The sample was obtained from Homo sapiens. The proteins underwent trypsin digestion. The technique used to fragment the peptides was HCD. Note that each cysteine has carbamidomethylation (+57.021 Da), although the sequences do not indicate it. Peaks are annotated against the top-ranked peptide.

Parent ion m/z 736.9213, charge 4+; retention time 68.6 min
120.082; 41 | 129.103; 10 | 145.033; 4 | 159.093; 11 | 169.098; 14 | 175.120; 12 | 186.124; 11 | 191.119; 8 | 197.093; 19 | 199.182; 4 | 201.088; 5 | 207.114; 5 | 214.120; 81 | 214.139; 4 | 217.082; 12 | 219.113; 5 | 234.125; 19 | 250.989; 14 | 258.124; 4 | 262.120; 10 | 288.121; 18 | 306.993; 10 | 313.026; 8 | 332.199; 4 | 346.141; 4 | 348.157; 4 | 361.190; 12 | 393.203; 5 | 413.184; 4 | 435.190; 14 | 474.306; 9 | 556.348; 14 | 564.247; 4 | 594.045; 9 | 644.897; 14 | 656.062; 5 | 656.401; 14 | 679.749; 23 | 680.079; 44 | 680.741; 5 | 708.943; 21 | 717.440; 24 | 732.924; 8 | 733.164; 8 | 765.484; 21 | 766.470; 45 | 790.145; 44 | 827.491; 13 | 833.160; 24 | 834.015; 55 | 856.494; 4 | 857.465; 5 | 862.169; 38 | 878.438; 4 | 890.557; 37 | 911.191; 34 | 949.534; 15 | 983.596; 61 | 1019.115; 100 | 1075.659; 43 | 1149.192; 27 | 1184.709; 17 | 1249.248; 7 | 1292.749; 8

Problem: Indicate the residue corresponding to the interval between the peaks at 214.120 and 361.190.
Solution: The gap equals 147.070 and corresponds to phenylalanine (F), which has a residue mass of 147.068.

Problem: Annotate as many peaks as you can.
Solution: imm. F (120.082), imm. W (159.093), y1 (175.120), a2 (186.124), int. AF-CO (191.119), b2-NH3 (197.093), int. EA (201.088), b2 (214.120), int. SE (217.082), int. AF (219.113), int. NF-CO (234.125), int. AW (258.124), int. NF (262.120), int. SEA (288.121), int. AFI (332.199), int. EAF (348.157), b3 (361.190), int. FSEA (435.190), y4 (474.306), y14^3+ (556.348), y15^3+ (594.045), y11^2+ (644.897), y16^3+ (656.062), y17^3+ (679.749), y17^3+ isotope (680.079), y12^2+ (708.943), y18^3+ (717.440), y13^2+ (765.484), y19^3+ (766.470), y20^3+ (790.145), y21^3+ (833.160), y14^2+ (834.015), y22^3+ (862.169), y15^2+ (890.557), y23^3+ (911.191), y16^2+ (983.596), y17^2+ (1019.115), y18^2+ (1075.659), y19^2+ (1149.192), y20^2+ (1184.709), y22^2+ (1292.749)

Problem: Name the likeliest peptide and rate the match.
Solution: VNFSEAFIAWIHIKALRVFVESVLR
Match confidence: 0.99